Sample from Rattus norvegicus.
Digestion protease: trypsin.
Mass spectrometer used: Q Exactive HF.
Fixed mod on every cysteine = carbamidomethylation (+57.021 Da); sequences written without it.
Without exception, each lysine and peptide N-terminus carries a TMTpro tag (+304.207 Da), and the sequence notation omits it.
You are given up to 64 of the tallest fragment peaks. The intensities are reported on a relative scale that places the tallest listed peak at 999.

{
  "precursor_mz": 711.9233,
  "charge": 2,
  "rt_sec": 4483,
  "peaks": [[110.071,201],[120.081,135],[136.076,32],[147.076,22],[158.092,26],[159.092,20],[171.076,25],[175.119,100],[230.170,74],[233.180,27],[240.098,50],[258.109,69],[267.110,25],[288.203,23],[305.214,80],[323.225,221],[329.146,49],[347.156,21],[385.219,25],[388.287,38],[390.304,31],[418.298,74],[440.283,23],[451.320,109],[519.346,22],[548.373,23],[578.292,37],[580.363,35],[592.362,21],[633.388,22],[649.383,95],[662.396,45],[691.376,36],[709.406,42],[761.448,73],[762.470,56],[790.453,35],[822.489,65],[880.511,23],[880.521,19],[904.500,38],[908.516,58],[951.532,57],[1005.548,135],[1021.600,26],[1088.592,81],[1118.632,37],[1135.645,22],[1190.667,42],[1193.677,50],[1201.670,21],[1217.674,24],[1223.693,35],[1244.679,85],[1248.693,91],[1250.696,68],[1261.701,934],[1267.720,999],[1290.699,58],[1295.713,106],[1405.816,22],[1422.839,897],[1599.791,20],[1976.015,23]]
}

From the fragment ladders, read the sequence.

The precursor sits at m/z 711.9233 with charge 2+, so the neutral mass is 1421.832 Da.

y series, C-terminal end first, starting from the mass of water plus a proton (19.018):
y1 175.119: +156.101 = R
y2 288.203: +113.084 = L/I
y? 662.396: +374.193 = residues not identified by this step
y? 790.453: +128.057 = Q
y? 904.500: +114.047 = N
y? 1005.548: +101.048 = T
From the final y ion to the full peptide (MH+): 417.29 = L/I with the terminal +304.21

We read the b series from the N-terminus, starting from a proton (1.007):
b1 418.298: +417.291 = L/I with the terminal +304.21
b2 519.346: +101.048 = T
b3 633.388: +114.042 = N
b4 761.448: +128.060 = Q
b5 908.516: +147.068 = F
b6 1021.600: +113.084 = L/I
b? 1135.645: +114.045 = a mass that would fit N, or G + G
Taking water and the last b ion from MH+ leaves 269.18 = maybe L/I + R; order not shown

So far the sequence reads LTNQFL<gap 114.045>LR, with masses in place of the unread parts. Leu and Ile weigh the same, so both are written L.

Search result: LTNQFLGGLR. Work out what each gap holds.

114.045 = GG (calculated 114.043)
Peptide mass: 1421.832 Da (calculated).

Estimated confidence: almost certain
Assigned peaks:
120.08,imm F
158.09,y1-NH3
175.12,y1
288.20,y2
305.21,cleaved tag
385.22,y4-NH3
390.30,a1
418.30,b1
519.35,b2
633.39,b3
662.40,y6
761.45,b4
790.45,y7
880.52,a5
904.50,y8
908.52,b5
1005.55,y9
1021.60,b6
1135.65,b8
1422.84,precursor